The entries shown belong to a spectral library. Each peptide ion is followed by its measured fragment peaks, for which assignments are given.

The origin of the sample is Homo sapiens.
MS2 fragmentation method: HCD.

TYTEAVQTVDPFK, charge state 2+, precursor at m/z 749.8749
101.072 8 immonium Q
102.056 6 immonium E
104.053 6
110.072 7
120.081 18 immonium F
129.103 21 y1-H2O
130.065 6
130.087 7 y1-NH3
136.076 24 immonium Y
143.118 6
147.113 16 y1
159.092 9
175.119 15
185.165 8
192.102 6
201.124 7 internal TV
203.103 8 internal TE-CO
221.129 13
227.103 11
231.098 17 internal TE
237.124 100 a2
244.166 7
245.129 7 internal PF
249.124 16
265.119 33 b2
284.125 6 internal TEA-H2O
290.133 24
302.135 16 internal TEA
314.135 15
318.128 31
320.161 21
348.156 11 b3-H2O
366.166 7 b3
391.234 64 y3
417.195 6
419.228 7
477.199 6 b4-H2O
506.262 18 y4
538.300 8
548.235 11 b5-H2O
592.327 6
592.828 11
605.330 8 y5
647.305 7 b6-H2O
661.298 5
706.378 20 y6
732.365 9
740.328 8
804.446 6
817.411 14 y7-NH3
834.436 20 y7
895.427 14
932.479 7
933.503 32 y8
966.466 20
1004.542 31 y9
1079.549 27
1080.553 31
1133.585 18 y10
1178.619 9
1179.621 17
1183.646 10
1184.649 14
1234.634 36 y11
Chance of being right: 0.99

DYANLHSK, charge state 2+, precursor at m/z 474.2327
110.072 8 immonium H
122.678 1
129.103 3 y1-H2O
130.086 3 y1-NH3
136.075 23 immonium Y
146.060 2
147.113 3 y1
156.608 2
175.120 2
191.082 3
206.082 3
207.113 3
225.098 4 internal HS
233.092 4
234.075 2
234.145 10 y2
251.102 100 a2
261.087 2 b2-H2O
271.452 2
279.097 18 b2
335.187 3 y6++
350.133 2 b3
353.194 3 y3-H2O
365.193 4 internal NLH
371.202 14 y3
408.239 4
416.719 3 y7++
436.231 4 internal ANLH
464.958 11
465.952 4
484.290 8 y4
523.261 3
524.159 2
581.306 3 y5-NH3
598.329 19 y5
651.356 8 y6-H2O
669.368 44 y6
758.022 2
Chance of being right: 0.99

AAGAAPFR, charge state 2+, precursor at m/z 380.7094
115.087 26 a2
129.066 5 internal AG
129.103 3
136.076 1
143.082 21 b2
155.082 5
169.098 2 internal AP
171.149 2
175.119 8 y1
200.103 18 b3
201.124 4
210.124 5
217.134 2 internal PF-CO
226.119 3
229.120 1
243.146 5 a4
245.129 2 internal PF
245.642 3 y4++
262.156 1
271.140 7 b4
297.156 2 internal GAAP
305.161 1 y2-NH3
314.182 2 a5
322.189 2 y2
342.178 1 b5
350.183 5
359.209 1
402.213 11 y3-NH3
414.240 1
419.240 35 y3
471.753 2
472.262 1
473.252 3 y4-NH3
490.277 28 y4
561.315 13 y5
585.348 4
601.310 2 y6-NH3
618.336 100 y6
689.373 9 y7
714.392 3
Chance of being right: 0.99